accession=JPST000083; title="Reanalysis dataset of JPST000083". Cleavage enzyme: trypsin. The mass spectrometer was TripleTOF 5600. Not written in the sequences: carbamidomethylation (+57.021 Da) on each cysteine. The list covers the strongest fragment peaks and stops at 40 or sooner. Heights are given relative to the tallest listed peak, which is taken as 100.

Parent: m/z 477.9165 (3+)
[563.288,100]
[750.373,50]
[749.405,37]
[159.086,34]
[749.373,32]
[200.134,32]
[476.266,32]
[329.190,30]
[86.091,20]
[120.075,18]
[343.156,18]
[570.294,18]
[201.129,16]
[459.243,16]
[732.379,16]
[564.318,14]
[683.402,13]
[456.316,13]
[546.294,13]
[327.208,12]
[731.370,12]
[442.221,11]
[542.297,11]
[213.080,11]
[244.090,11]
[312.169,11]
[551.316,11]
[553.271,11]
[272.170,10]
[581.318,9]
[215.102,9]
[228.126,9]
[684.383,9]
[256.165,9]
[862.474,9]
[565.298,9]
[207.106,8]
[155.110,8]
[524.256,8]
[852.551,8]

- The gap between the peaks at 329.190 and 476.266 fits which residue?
  The spacing of 147.076 matches phenylalanine (F), whose residue mass is 147.068.

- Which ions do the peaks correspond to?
  y2 +PR = 272.17, y3 +G = 329.19, y4 +F = 476.27, y5 +S = 563.29, y6 +W = 749.37, y7 +I = 862.47, y9 2+ +DQ = 553.27, b3 +NIV = 327.21, b5 +DQ = 570.29, y3-NH3 = 312.17, y4-NH3 = 459.24, y6-H2O = 731.37, a5 = 542.30, internal VD = 215.10, internal DQ = 244.09

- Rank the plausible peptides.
  NIVDQIWSFGPR (high)

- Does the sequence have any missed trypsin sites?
  None present.

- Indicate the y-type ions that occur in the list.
  y2, y3, y4, y5, y6, y7 and y9.

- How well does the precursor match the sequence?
  The computed m/z is 477.9175; the error is therefore -2.1 ppm.